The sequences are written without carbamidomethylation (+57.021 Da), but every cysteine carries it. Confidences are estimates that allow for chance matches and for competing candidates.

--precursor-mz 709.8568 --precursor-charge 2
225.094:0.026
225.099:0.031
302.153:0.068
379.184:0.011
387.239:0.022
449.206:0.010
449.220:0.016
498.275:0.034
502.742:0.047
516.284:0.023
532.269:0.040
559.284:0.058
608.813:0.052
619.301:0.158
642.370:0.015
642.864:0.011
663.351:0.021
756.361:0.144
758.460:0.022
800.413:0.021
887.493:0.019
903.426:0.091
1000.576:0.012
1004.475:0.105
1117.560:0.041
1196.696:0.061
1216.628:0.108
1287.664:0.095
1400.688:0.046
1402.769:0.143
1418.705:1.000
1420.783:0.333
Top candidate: MAVITFHSLEDR
Certainty: 99%
Modified residues: none; Elemental formula: C62H99N17O19S; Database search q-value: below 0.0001; From protein: Ribosomal RNA small subunit methyltransferase H (rsmH, B2UPL0); Measured neutral mass: 1417.699 Da; Residues whose order the peaks leave open: L9-R12
Identified fragments: 302.15 is b3; 498.28 is b5-18; 502.74 is y8^2; 516.28 is b5; 532.27 is y4; 559.28 is y9^2; 608.81 is y10^2; 619.30 is y5; 663.35 is b6; 756.36 is y6; 800.41 is b7; 903.43 is y7; 1004.48 is y8; 1117.56 is y9; 1216.63 is y10; 1287.66 is y11; 1418.71 is p

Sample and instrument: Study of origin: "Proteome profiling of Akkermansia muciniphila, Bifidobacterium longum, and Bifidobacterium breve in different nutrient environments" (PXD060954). Sample from Akkermansia muciniphila ATCC BAA-835. Sample conditions: strain: ATCC BAA-835; treatment: monoculture; medium: BHI base medium; material: cell pellet; time: 24 h. Proteins were proteolysed with trypsin. Note that the instrument was timsTOF Pro.